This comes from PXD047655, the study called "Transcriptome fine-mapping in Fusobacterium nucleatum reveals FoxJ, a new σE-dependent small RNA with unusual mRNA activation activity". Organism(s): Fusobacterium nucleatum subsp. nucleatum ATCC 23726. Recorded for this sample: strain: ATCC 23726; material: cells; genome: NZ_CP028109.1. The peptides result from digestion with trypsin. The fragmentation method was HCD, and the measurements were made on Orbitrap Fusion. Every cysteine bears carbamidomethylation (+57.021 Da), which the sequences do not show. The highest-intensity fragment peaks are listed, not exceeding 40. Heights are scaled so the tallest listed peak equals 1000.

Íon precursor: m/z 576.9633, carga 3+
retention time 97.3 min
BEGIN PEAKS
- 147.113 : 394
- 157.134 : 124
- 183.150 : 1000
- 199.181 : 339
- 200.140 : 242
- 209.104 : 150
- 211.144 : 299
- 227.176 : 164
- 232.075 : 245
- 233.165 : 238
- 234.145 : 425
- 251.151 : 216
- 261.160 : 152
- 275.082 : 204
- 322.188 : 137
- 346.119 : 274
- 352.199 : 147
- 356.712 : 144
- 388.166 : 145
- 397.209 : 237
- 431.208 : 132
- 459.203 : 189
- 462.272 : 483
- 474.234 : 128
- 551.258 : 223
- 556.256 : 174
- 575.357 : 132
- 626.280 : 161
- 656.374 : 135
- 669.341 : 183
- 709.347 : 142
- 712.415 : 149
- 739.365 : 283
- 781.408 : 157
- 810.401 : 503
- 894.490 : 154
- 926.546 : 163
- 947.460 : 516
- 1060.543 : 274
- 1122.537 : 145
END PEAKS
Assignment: PLACNILHALNDYSK
How sure: 0.70
Next best: PLACNILHAINDYSK (0.30)
Measured neutral mass: 1727.868 Da
Ion assignments (best match):
* 147.11 = y1
* 183.15 = a2
* 199.18 = internal-IL-CO
* 209.10 = internal-HA
* 211.14 = b2
* 227.18 = internal-IL
* 232.08 = internal-AC
* 234.15 = y2
* 251.15 = internal-LH
* 275.08 = internal-CN
* 322.19 = internal-LHA
* 346.12 = internal-ACN
* 388.17 = internal-CNI
* 397.21 = y3
* 459.20 = internal-LACN
* 474.23 = y8++
* 556.26 = b5
* 626.28 = y5
* 669.34 = b6
* 739.37 = y6
* 810.40 = y7
* 947.46 = y8
* 1060.54 = y9